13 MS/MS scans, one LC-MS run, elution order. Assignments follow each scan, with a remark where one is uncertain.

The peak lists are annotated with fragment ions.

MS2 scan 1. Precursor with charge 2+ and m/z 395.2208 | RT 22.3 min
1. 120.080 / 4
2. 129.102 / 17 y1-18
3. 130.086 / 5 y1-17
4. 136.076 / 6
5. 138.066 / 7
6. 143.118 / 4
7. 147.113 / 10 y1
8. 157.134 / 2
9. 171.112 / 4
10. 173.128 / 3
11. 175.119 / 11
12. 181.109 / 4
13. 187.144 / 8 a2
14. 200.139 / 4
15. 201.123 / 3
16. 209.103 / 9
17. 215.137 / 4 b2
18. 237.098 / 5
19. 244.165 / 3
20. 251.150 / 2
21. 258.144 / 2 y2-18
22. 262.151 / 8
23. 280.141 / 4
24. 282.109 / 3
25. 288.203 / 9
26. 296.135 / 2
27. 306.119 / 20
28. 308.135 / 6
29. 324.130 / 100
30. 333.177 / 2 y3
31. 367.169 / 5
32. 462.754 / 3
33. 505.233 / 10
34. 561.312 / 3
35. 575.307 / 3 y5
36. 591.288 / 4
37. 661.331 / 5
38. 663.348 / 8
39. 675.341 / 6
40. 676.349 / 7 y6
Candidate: LTIEGEK, probability 0.60
Observed mass: 788.427 Da

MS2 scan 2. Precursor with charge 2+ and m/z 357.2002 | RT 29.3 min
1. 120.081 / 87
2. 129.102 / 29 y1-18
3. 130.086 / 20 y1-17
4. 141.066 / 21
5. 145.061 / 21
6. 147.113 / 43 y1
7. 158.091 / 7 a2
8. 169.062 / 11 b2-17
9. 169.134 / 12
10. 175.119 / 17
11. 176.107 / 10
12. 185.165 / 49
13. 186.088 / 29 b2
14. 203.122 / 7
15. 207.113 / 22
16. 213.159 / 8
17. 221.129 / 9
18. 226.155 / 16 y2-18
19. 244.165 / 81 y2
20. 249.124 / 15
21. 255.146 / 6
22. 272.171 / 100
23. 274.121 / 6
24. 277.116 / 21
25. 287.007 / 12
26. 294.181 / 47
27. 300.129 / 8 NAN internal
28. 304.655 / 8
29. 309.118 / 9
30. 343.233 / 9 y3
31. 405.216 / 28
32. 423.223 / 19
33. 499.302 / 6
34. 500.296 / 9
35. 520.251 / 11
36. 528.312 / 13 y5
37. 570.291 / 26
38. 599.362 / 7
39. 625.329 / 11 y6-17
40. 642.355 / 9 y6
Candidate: ANANVPK, probability 0.99
Precursor mass error: -1.3 ppm | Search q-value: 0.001 | Observed mass: 712.386 Da

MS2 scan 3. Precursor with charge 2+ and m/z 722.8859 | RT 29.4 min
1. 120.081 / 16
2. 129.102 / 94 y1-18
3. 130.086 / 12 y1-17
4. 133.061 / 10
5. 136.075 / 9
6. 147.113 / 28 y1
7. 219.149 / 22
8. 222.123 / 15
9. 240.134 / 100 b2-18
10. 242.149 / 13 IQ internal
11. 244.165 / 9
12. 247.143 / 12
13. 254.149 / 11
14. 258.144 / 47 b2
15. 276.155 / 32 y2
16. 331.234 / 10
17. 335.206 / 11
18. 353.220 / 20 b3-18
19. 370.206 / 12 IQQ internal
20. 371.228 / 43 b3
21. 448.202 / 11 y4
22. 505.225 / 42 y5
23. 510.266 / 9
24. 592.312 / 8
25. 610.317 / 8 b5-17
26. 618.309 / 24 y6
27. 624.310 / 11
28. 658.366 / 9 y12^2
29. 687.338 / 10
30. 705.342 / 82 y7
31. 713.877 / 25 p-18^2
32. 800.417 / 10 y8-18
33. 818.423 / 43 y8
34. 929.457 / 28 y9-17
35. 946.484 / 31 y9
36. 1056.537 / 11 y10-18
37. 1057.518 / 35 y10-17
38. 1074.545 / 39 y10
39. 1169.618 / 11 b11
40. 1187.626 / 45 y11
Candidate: EKIQQISLGGDEK, probability 0.75
Observed mass: 1443.757 Da

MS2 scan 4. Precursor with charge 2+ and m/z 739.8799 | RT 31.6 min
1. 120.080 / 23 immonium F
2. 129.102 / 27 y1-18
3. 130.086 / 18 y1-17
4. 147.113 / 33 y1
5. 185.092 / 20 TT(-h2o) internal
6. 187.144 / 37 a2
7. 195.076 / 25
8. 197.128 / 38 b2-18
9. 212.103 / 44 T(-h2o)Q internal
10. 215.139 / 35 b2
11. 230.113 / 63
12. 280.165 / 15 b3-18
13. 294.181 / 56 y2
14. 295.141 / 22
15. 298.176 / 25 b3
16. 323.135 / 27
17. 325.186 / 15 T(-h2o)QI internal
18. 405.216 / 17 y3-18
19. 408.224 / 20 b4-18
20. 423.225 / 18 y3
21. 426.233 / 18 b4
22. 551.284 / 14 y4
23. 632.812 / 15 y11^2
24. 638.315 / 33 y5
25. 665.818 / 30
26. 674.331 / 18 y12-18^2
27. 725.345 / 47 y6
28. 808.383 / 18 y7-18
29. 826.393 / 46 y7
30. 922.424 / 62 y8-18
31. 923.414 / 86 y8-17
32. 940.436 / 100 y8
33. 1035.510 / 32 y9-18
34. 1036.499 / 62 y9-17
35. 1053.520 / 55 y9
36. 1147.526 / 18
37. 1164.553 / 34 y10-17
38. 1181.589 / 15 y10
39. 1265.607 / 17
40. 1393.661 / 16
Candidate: LTT(-h2o)QINTSSQEFK, probability 0.85
Precursor mass error: +2.7 ppm | Observed mass: 1477.745 Da

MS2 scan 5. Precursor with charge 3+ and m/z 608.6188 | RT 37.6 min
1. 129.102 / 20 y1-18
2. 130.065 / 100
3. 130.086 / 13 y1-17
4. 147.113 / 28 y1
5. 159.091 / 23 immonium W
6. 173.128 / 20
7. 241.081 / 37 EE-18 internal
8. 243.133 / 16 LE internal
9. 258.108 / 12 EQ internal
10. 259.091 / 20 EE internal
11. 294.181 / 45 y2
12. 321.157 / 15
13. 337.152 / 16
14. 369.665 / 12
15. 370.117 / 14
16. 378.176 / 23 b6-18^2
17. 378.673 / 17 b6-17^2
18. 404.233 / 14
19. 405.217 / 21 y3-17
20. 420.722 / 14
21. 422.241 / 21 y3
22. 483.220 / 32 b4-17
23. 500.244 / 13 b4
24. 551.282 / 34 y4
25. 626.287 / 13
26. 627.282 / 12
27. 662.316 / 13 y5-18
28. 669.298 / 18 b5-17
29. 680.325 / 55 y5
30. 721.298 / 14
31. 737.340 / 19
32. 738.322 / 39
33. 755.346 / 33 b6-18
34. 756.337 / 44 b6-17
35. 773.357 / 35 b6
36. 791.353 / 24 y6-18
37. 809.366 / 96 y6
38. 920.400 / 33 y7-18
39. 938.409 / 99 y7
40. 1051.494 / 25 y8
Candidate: QGK(cam)EWSLEEEEQFK, probability 0.50 or (cam)-QGKEWSLEEEEQFK, probability 0.10 or QGKE(cam)WSLEEEEQFK, probability 0.10
Positional isomers that this scan does not fully resolve.
Observed mass: 1822.835 Da

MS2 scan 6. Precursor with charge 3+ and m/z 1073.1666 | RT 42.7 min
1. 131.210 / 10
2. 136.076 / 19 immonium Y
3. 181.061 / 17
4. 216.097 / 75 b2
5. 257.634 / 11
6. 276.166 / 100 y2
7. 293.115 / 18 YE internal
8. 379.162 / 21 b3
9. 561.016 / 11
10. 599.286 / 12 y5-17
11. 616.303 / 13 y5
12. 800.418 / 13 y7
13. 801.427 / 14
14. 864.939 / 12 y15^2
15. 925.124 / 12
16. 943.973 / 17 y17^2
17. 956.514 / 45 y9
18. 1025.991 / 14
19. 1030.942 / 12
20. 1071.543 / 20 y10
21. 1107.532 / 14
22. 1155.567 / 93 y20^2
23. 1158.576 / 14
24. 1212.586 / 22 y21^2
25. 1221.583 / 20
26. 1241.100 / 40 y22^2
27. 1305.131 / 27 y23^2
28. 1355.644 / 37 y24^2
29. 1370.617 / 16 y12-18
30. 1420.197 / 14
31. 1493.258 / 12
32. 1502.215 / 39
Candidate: SQYETQGNPYYASARLW(ox)DDGVIAPQDTR, probability 0.70
Observed mass: 3216.478 Da

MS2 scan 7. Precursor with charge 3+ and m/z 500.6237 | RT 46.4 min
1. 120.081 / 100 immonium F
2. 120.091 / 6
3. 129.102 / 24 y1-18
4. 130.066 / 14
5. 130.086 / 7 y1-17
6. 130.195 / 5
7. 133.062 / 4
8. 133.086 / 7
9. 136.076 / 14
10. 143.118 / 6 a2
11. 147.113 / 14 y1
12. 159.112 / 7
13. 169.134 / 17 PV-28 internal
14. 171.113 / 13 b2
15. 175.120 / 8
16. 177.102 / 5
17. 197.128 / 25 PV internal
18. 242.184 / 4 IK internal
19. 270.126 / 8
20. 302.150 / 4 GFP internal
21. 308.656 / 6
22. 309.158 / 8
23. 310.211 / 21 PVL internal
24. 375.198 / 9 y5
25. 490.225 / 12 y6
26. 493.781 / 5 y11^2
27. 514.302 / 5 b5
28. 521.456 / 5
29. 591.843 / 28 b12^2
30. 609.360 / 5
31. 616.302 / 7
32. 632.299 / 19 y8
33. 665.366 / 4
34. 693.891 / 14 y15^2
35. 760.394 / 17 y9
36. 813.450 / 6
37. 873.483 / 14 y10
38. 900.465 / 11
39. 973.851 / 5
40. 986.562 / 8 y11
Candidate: IGFPVLIKAAN(deam)GGGGK, probability 0.98
Precursor mass error: -1.0 ppm | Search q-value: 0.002 | Observed mass: 1498.849 Da

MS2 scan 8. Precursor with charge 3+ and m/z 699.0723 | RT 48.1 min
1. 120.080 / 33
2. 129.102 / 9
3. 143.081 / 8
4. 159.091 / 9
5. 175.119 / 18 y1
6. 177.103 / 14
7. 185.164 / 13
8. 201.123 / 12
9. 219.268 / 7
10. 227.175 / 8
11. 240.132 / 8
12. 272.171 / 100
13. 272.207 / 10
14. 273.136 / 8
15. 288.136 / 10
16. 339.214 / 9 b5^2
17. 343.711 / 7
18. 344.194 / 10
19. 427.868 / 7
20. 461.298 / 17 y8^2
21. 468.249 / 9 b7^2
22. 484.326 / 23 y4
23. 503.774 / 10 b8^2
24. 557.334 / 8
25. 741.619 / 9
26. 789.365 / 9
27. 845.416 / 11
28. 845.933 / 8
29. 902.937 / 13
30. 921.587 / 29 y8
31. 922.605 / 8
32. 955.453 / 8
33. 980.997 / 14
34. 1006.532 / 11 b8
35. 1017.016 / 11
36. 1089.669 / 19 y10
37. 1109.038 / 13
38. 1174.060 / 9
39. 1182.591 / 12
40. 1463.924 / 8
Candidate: HQK(cam)IIEEAPAPNLLPVLR, probability 0.10 or (cam)-HQKIIEEAPAPNLLPVLR, probability 0.10 or H(cam)QKIIEEAPAPNLLPVLR, probability 0.10
Positional isomers that this scan does not fully resolve.
Observed mass: 2094.195 Da

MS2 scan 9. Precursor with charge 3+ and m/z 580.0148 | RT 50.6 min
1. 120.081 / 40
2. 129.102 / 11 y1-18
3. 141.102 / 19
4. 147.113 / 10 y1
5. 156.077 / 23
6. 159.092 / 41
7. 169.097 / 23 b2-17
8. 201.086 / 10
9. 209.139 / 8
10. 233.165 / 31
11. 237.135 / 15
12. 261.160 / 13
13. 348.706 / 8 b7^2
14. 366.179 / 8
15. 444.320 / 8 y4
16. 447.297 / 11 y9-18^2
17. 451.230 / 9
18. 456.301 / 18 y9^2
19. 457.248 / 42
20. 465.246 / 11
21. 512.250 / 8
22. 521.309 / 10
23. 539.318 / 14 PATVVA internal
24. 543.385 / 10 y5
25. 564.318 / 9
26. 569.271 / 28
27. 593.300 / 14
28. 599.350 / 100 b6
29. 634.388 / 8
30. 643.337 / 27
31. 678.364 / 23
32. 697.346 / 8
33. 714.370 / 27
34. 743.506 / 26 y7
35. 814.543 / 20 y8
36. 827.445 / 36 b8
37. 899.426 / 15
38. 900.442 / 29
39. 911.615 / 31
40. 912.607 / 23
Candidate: KGQLTAPMPATVVAILK, probability 0.99
Precursor mass error: +0.2 ppm | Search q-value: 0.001 | Observed mass: 1737.023 Da

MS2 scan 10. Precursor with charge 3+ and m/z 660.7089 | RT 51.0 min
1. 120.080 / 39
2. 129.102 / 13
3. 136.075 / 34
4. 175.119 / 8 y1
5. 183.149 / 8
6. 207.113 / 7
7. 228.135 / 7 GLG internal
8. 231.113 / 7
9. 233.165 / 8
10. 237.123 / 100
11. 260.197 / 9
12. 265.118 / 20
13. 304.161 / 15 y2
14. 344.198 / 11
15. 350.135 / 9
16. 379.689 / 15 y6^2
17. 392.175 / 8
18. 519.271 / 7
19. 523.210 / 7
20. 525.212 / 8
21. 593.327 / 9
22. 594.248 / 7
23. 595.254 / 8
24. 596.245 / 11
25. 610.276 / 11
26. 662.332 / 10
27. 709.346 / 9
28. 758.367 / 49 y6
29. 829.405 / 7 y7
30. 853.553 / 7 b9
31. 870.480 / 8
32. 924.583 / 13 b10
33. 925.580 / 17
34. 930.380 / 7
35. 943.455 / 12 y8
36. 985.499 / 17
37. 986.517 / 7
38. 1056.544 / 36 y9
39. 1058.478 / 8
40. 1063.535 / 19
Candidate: KILGLGLSAALNAPIEDT(fo)R, probability 0.40
Observed mass: 1979.105 Da

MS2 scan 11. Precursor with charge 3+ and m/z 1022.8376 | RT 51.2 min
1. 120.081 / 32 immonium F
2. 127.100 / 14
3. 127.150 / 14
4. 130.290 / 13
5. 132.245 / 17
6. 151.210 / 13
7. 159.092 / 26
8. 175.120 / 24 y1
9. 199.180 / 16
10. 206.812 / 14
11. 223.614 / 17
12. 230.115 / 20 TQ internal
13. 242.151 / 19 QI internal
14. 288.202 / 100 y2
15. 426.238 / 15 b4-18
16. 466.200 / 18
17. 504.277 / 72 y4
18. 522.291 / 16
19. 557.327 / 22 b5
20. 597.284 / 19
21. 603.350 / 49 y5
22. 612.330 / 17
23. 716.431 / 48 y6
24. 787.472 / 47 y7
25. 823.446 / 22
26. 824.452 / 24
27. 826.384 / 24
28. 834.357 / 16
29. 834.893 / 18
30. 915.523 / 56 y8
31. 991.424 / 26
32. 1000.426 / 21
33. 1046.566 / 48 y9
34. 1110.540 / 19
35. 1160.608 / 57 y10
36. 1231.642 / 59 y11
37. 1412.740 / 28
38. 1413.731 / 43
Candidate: LTTQINTSSQEFKN(deam)NQANMQALVTDLR, probability 0.30 or LTTQINTSSQEFKNN(deam)QANMQALVTDLR, probability 0.20 or LTTQIN(deam)TSSQEFKNNQANMQALVTDLR, probability 0.20 or LTTQINTSSQ(deam)EFKNNQANMQALVTDLR, probability 0.05
Observed mass: 3065.491 Da

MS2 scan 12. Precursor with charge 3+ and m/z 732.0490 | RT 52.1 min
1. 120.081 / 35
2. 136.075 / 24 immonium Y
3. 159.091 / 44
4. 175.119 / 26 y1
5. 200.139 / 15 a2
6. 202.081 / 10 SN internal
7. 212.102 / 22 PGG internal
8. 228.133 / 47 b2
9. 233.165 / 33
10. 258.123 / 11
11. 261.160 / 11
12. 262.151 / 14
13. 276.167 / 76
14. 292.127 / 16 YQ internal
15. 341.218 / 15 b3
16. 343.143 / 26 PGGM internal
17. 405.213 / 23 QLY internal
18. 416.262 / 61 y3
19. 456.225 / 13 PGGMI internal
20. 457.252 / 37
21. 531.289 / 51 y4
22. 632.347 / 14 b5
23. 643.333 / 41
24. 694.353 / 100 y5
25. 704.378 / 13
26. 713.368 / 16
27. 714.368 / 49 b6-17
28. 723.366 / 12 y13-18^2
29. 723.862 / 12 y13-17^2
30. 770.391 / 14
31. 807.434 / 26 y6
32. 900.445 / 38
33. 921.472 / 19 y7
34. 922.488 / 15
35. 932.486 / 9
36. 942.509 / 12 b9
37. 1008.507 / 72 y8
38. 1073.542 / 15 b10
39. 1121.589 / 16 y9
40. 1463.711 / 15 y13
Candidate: VQLYQVPGGMISNLYN(deam)QLR, probability 0.98
Precursor mass error: -0.0 ppm | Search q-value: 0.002 | Observed mass: 2193.125 Da

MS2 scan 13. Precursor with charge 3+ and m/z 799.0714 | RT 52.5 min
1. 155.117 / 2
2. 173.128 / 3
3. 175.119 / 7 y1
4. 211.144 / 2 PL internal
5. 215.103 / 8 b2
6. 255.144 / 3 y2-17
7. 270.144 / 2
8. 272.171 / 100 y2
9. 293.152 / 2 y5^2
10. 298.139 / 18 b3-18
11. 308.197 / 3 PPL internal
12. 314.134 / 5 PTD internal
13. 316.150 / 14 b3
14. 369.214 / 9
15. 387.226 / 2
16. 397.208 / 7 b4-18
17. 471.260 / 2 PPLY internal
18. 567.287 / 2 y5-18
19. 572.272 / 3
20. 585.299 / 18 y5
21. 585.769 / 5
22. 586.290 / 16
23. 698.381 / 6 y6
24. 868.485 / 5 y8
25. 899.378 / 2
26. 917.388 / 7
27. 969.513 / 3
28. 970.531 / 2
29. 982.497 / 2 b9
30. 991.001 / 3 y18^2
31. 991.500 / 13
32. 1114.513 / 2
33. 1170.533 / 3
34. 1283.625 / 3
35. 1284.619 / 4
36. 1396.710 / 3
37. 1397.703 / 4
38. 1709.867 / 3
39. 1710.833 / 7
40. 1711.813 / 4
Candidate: VDTVPPLYD(-h2o)SEDLTGIIPTDPR, probability 0.15 or VDTVPPLYDSED(-h2o)LTGIIPTDPR, probability 0.05 or VDTVPPLYDSEDLT(-h2o)GIIPTDPR, probability 0.05 or VDTVPPLYDS(-h2o)EDLTGIIPTDPR, probability 0.05
Positional isomers that this scan does not fully resolve.
Observed mass: 2394.192 Da

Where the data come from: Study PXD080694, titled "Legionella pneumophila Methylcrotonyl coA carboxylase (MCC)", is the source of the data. Organisms in this study: Legionella pneumophila subsp. pneumophila and Legionella pneumophila subsp. pneumophila str. Philadelphia 1. Endogenous methylcrotonyl-CoA carboxylase from Legionella pneumophila was purified by affinity chromatography and resolved by SDS-PAGE. Excised gel bands were analysed by mass spectrometry to confirm the protein components identified in the cryo-EM structure. StrepXT affinity purification, SDS-PAGE, gel band excision, digestion, LC-MS/MS on Orbitrap Exploris 240. For digestion, trypsin was used. Acquisition was done on Orbitrap Exploris 240.